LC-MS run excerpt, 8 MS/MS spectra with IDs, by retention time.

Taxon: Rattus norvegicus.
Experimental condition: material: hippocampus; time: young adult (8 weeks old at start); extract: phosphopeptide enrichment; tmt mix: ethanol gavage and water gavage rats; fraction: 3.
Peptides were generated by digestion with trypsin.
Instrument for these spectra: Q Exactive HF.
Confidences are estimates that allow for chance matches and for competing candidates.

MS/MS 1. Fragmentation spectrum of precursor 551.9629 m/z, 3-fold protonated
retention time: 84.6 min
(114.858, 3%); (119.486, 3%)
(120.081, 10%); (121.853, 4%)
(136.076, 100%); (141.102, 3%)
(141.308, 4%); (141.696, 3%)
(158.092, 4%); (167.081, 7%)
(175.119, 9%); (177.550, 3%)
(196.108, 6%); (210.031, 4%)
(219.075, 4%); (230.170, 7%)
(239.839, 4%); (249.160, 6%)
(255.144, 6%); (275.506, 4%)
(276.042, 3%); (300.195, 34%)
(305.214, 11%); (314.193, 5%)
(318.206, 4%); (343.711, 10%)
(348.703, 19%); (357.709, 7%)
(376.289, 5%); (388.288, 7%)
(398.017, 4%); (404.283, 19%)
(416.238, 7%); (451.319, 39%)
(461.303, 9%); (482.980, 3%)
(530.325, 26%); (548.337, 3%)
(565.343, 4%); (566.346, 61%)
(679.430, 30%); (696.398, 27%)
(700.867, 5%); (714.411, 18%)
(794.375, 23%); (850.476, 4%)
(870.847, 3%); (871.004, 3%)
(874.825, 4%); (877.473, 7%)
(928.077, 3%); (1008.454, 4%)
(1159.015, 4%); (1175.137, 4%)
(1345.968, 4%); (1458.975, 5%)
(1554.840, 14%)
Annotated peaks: 136.076 Imm-Y, 566.346 y2, 451.319 y1, 679.430 y3, 530.325 b3-H3PO4, 794.375 b5-H2O, 404.283 b1, 714.411 b5-H3PO4, 305.214 whole tag, 461.303 b2, 877.473 b6-H3PO4, 376.289 a1, 548.337 y2-H2O
Possible sequences:
1) [+304.2071]-VGS[+79.9663]PSYLDK[+304.2071] (0.99)

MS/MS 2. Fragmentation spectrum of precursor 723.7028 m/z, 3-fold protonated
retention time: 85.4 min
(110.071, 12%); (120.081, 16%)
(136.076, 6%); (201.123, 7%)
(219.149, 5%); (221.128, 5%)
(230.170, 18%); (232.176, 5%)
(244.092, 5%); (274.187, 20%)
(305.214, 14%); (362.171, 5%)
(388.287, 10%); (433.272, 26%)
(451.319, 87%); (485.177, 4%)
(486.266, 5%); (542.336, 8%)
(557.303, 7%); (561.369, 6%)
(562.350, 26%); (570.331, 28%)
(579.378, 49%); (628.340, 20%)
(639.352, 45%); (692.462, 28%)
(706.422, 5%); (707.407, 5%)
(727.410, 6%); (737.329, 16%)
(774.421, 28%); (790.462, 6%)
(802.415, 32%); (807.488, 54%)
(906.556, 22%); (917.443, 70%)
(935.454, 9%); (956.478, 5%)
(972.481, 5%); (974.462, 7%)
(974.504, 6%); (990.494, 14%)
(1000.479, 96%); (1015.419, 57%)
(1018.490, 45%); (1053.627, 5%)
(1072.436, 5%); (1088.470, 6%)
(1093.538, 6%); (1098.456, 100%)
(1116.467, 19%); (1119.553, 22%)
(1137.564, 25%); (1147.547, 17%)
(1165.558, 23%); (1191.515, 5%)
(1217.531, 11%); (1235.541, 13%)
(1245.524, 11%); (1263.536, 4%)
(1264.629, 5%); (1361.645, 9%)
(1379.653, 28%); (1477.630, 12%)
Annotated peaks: 1098.456 b6-H2O, 451.319 y1, 917.443 b5-H3PO4, 1015.419 b5, 807.488 y4, 579.378 y2, 639.352 b3-H3PO4, 1018.490 b6-H3PO4, 802.415 b4-H3PO4, 570.331 b2, 692.462 y3, 1379.653 b9-H3PO4, 562.350 y2-NH3, 433.272 b1, 1165.558 b7-H3PO4, 906.556 y5, 1116.467 b6, 120.081 Imm-F, 737.329 b3, 305.214 whole tag, 1235.541 a7, 110.071 Imm-H, 1477.630 b9, 1245.524 b7-H2O, 542.336 a2, 136.076 Imm-Y, 790.462 y4-NH3, 561.369 y2-H2O, 1088.470 a6, 1053.627 y6, 1264.629 b8-H3PO4, 362.171 internal-FVD, 1263.536 b7
Possible sequences:
1) [+304.2071]-QHS[+79.9663]YDTFVDLQK[+304.2071] (0.99)

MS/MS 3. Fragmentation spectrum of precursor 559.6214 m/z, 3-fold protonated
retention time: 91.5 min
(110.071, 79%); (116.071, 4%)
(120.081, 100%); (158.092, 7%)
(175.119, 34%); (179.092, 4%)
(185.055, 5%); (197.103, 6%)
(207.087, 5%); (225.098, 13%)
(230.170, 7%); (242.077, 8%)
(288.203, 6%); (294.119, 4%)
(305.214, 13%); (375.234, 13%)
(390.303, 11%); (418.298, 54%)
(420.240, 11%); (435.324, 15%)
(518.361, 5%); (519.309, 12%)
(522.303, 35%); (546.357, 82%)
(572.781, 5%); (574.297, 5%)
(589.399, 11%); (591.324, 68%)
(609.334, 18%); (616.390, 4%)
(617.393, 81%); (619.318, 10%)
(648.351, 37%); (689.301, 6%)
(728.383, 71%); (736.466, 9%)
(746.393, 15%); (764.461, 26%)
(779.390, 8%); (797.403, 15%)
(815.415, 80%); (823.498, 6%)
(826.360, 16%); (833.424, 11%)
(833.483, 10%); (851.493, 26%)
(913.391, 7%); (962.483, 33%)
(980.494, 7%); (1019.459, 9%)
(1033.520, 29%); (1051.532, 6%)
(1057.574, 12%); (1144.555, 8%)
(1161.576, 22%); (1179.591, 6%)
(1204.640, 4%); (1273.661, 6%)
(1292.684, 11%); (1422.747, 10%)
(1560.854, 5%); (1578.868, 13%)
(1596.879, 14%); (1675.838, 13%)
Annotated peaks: 120.081 Imm-F, 546.357 b2, 617.393 b3, 815.415 y7-H3PO4, 110.071 Imm-H, 728.383 y6-H3PO4, 591.324 y5-H3PO4, 418.298 b1, 522.303 y4, 175.119 y1, 962.483 y8-H3PO4, 1033.520 y9-H3PO4, 851.493 b5, 764.461 b4, 1161.576 y10-H3PO4, 826.360 y6, 305.214 whole tag, 225.098 internal-SH, 375.234 y3, 1057.574 b7-H3PO4, 390.303 a1, 589.399 a3, 833.483 b5-H2O, 736.466 a4, 913.391 y7, 158.092 y1-NH3, 823.498 a5, 288.203 y2, 197.103 internal-SH-CO, 689.301 y5, 518.361 a2, 207.087 internal-SH-H2O, 1204.640 b8-H3PO4
Possible sequences:
1) [+304.2071]-LQAFSHS[+79.9663]FSIR (0.99)

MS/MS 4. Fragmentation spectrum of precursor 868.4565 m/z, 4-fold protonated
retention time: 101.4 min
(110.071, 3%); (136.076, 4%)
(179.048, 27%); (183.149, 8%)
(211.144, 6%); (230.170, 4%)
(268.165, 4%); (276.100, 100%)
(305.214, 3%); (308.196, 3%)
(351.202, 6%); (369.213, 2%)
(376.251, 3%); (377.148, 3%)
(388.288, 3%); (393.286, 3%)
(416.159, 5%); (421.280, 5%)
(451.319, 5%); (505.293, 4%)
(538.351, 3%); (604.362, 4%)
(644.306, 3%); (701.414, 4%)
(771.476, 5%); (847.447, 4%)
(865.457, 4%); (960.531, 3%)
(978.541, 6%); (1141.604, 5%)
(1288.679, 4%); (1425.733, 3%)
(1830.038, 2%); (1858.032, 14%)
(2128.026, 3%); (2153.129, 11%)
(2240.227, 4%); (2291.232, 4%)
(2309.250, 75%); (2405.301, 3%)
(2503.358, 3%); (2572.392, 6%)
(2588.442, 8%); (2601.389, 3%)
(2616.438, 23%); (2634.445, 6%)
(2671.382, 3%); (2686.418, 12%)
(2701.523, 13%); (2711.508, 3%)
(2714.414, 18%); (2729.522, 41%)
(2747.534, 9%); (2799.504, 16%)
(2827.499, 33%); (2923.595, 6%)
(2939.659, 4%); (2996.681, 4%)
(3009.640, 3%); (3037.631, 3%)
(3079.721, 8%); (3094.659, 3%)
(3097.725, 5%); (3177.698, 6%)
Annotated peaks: 276.100 y2, 2309.250 b15-H3PO4, 2729.522 b19-H3PO4, 2827.499 b19, 179.048 y1, 2616.438 b18-H3PO4, 2714.414 b18, 2799.504 a19, 1858.032 b11, 2686.418 a18, 183.149 internal-PL-CO, 978.541 b7, 211.144 internal-PL, 3177.698 b23-H2O, 3097.725 b23-H3PO4, 416.159 y4-H2O, 421.280 internal-PPLL, 1141.604 b8, 847.447 b6-H2O, 268.165 internal-PLG, 2996.681 b22-H3PO4, 1288.679 b9, 505.293 b2, 865.457 b6, 2240.227 b14, 604.362 b3, 136.076 Imm-Y, 2939.659 b21-H3PO4, 3094.659 b22, 1425.733 b10, 3009.640 a21, 305.214 whole tag, 960.531 b7-H2O, 644.306 y6, 377.148 y3, 110.071 Imm-H, 3037.631 b21, 376.251 b1, 308.196 internal-PPL, 2503.358 b17-H3PO4, 369.213 internal-PLGT, 1830.038 a11
Possible sequences:
1) [+304.2071]-AEVSSSIYFHK[+304.2071]PRES[+79.9663]PPLLPLGTPC[+57.0215] (0.99)

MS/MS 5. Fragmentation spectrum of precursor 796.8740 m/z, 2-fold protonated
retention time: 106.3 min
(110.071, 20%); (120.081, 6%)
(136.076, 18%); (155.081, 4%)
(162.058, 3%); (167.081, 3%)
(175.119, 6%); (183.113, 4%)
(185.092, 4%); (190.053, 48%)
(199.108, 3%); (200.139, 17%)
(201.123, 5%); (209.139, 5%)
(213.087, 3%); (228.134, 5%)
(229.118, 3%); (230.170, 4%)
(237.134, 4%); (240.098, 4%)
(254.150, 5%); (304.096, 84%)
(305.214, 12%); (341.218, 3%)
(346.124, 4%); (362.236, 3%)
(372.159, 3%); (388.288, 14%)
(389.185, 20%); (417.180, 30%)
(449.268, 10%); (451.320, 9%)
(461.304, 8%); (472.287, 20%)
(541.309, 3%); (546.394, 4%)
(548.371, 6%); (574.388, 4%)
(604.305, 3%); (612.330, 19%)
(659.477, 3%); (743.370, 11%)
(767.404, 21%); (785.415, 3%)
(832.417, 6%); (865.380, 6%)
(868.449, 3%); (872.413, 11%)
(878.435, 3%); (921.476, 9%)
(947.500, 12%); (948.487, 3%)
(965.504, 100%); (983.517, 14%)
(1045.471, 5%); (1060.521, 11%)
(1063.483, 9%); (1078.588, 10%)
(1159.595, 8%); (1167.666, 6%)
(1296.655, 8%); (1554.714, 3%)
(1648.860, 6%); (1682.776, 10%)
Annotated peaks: 965.504 y9-H3PO4, 304.096 b2, 190.053 b1, 417.180 b3, 767.404 y7-H3PO4, 472.287 y4, 389.185 a3, 200.139 internal-NL-CO, 1078.588 y10-H3PO4, 1063.483 y9, 175.119 y1, 865.380 y7, 228.134 internal-NL, 201.123 internal-VT, 1045.471 y9-H2O, 183.113 internal-VT-H2O, 240.098 b2-CH4SO, 341.218 internal-NLL, 541.309 y5-H3PO4, 199.108 internal-PT, 868.449 y8-H3PO4, 162.058 a1
Possible sequences:
1) [+42.0106]-M[+15.9949]NLLPTPES[+79.9663]PVTR (0.98)

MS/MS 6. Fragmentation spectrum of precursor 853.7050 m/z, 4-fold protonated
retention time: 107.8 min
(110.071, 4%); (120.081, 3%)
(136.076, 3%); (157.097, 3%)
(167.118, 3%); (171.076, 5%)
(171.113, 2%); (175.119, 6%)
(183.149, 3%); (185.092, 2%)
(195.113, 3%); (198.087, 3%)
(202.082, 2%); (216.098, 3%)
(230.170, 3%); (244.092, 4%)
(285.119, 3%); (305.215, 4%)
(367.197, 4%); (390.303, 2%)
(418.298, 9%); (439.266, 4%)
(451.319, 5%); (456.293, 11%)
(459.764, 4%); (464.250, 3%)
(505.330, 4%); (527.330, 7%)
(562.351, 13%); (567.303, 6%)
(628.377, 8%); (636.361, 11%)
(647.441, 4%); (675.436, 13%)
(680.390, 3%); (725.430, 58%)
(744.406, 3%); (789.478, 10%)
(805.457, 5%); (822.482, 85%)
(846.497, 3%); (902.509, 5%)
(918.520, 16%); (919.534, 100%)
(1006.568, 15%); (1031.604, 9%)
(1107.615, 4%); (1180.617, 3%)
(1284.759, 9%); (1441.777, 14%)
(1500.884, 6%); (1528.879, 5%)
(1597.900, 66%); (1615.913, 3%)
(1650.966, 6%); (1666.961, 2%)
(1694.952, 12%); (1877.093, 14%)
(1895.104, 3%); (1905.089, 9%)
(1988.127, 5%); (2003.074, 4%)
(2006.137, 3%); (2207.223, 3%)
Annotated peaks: 919.534 y9, 822.482 y8, 1597.900 b12-H3PO4, 725.430 y7, 918.520 b6, 1006.568 y10, 562.351 b3, 675.436 b4, 1694.952 b13-H3PO4, 456.293 y4, 789.478 b5, 1031.604 b7, 418.298 b1, 1905.089 b15-H3PO4, 1284.759 b9, 628.377 y6, 527.330 y5, 175.119 y1, 1500.884 a11, 1528.879 b11, 805.457 y8-NH3, 902.509 y9-NH3, 2003.074 b15, 305.215 whole tag, 647.441 a4, 439.266 y4-NH3, 1107.615 y11, 244.092 internal-NE, 367.197 internal-PPTA, 505.330 b2, 195.113 internal-PP, 464.250 internal-PPPTA, 2207.223 b18-H3PO4, 2006.137 b16-H3PO4, 157.097 internal-SP-CO, 198.087 internal-NT-H2O, 216.098 internal-NT, 120.081 Imm-F, 167.118 internal-PP-CO, 185.092 internal-SP, 202.082 internal-SN, 390.303 a1, 171.113 internal-GI
Possible sequences:
1) [+304.2071]-LSGINEIPRPFS[+79.9663]PPITSNTSPPPTAPLAR (0.85)
2) [+304.2071]-LSGINEIPRPFSPPITS[+79.9663]NTSPPPTAPLAR (0.05)
3) [+304.2071]-LSGINEIPRPFSPPIT[+79.9663]SNTSPPPTAPLAR (0.05)

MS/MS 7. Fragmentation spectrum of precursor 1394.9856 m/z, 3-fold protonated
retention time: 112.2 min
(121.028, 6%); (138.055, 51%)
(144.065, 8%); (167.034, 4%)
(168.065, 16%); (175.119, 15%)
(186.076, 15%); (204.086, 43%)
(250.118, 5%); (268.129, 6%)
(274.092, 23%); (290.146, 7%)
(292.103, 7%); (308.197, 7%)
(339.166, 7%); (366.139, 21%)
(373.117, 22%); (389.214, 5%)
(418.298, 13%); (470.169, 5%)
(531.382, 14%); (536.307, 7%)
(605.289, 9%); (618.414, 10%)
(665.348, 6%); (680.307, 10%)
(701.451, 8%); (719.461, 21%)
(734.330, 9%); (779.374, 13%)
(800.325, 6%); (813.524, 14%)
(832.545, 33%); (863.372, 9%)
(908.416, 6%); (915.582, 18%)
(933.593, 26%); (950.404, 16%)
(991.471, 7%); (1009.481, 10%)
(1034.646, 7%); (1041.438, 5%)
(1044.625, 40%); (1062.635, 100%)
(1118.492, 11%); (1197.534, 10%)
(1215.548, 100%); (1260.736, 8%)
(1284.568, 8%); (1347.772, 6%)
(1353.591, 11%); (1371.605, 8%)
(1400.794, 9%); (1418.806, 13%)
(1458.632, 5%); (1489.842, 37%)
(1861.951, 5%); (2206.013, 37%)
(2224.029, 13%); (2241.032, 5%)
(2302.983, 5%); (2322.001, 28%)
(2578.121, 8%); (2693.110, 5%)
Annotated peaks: 1215.548 y11, 1062.635 b7, 1044.625 b7-H2O, 1489.842 b12, 832.545 b5, 2322.001 y21, 933.593 b6, 373.117 internal-PC[+57.0215]D, 719.461 b4, 915.582 b6-H2O, 950.404 y8, 175.119 y1, 531.382 b2, 2224.029 y21-H3PO4, 1418.806 b11, 418.298 b1, 1118.492 y10, 1197.534 y11-H2O, 680.307 internal-PC[+57.0215]DPPL, 618.414 b3, 1400.794 b11-H2O, 605.289 y5, 734.330 y6, 863.372 y7, 701.451 b4-H2O, 1284.568 y12-H3PO4, 1371.605 y13-H3PO4, 1260.736 b9, 308.197 internal-PPL, 290.146 y2, 1034.646 a7, 536.307 internal-PPLVE, 1347.772 b10, 665.348 internal-PPLVEE, 1861.951 b15, 470.169 internal-PC[+57.0215]DP, 389.214 y3, 1458.632 y14-H3PO4
Possible sequences:
1) [+304.2071]-LLSTITEPTSAAPC[+57.0215]DPPLVEETSSS[+79.9663]PPASEESEVDR (0.95)

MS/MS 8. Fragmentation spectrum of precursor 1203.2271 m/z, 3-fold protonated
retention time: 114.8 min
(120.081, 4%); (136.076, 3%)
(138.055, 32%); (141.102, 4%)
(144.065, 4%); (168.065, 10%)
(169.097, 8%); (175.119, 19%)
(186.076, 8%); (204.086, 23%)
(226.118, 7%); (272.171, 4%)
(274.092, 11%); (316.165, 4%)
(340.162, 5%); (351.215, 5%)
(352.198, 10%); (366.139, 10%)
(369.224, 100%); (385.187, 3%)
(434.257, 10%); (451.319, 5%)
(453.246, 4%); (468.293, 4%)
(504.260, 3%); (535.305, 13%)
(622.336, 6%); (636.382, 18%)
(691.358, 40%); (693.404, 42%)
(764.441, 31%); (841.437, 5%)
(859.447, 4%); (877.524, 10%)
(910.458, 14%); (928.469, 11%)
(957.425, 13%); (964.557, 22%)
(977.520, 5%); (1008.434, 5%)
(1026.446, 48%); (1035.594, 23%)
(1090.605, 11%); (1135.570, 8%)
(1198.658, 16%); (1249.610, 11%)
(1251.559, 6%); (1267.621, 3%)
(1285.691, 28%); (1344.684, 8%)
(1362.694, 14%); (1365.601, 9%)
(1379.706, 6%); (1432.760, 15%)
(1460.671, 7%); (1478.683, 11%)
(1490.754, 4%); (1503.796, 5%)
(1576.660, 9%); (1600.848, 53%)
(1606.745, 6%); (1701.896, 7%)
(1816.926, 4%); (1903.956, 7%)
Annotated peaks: 369.224 y3, 1600.848 y16, 1026.446 b7-H3PO4, 693.404 y7, 691.358 b4-H3PO4, 764.441 y8, 1285.691 y13, 1035.594 y11, 964.557 y10, 175.119 y1, 636.382 y6, 1198.658 y12, 1432.760 y14, 535.305 b2, 957.425 b6, 1478.683 b11-H3PO4, 877.524 y9, 434.257 b1, 352.198 y3-NH3, 1365.601 b10-H3PO4, 1576.660 b11, 169.097 internal-PA, 1701.896 y17, 1903.956 y19, 226.118 internal-PQ, 1251.559 b9-H3PO4, 1606.745 b12-H3PO4, 622.336 b3, 340.162 internal-PQN, 1503.796 y15, 351.215 y3-H2O, 316.165 internal-PAF, 453.246 internal-PQNL, 120.081 Imm-F, 141.102 internal-PA-CO, 468.293 y4, 272.171 y2, 1816.926 y18, 859.447 b6-H3PO4, 136.076 Imm-Y
Possible sequences:
1) [+304.2071]-ETSS[+79.9663]PAS[+79.9663]PQNLQSDTPAFSYASLAGPAVPPR (0.98)